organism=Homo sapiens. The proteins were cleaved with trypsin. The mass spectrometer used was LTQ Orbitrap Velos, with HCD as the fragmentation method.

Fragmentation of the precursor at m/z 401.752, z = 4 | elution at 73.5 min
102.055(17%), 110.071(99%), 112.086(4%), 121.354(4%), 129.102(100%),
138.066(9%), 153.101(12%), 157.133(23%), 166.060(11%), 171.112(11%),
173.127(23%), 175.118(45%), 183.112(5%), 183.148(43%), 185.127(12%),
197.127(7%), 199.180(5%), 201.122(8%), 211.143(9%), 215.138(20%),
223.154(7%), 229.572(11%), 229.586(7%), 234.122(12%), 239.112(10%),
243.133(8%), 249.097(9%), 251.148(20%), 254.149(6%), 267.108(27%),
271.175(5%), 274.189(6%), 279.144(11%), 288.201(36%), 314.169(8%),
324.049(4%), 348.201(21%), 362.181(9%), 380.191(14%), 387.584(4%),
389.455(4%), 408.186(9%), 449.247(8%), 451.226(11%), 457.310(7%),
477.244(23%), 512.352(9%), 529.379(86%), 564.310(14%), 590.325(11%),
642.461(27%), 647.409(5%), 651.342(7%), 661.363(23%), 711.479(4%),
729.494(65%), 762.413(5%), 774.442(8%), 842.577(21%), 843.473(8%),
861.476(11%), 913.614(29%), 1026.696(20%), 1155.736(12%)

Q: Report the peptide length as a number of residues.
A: Its length is 14 residues.

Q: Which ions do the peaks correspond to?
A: y1 = 175.118; y2 = 288.201; y4 = 529.379; y5 = 642.461; y6 = 729.494; y7 = 842.577; y8 = 913.614; y8^2 = 457.310; y9 = 1026.696; y10 = 1155.736; b4 = 449.247; b7 = 762.413; y2-NH3 = 271.175; y4-NH3 = 512.352; y6-H2O = 711.479; a2 = 171.112; int. IA-CO = 157.133; int. LS-CO = 173.127; int. LS-H2O = 183.112; int. PL-CO = 183.148; int. IA = 185.127; int. LS = 201.122; int. PL = 211.143; int. EI-CO = 215.138; int. LH-CO = 223.154; int. HE-CO = 239.112; int. EI = 243.133; int. HE-H2O = 249.097; int. LH = 251.148; int. HE = 267.108; int. EIA = 314.169; int. PLH = 348.201; int. LHE-H2O = 362.181; int. LHE = 380.191; int. HEIA = 451.226; int. PLHE = 477.244; int. PLHEI = 590.325; int. PLHEIA = 661.363; Imm-E = 102.055; Imm-H = 110.071; Imm-R-NH3 = 112.086

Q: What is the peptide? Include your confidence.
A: TPLHEIALSIKLLR
Probability correct: 99%
Other contenders: none found

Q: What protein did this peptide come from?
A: ATP-dependent RNA helicase A (DHX9, Q08211), residues 796 to 809.

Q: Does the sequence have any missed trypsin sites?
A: Total missed: 1 (after K11).

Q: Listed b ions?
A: b4 and b7.

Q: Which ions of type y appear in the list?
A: y1, y2, y4, y5, y6, y7, y8, y9 and y10.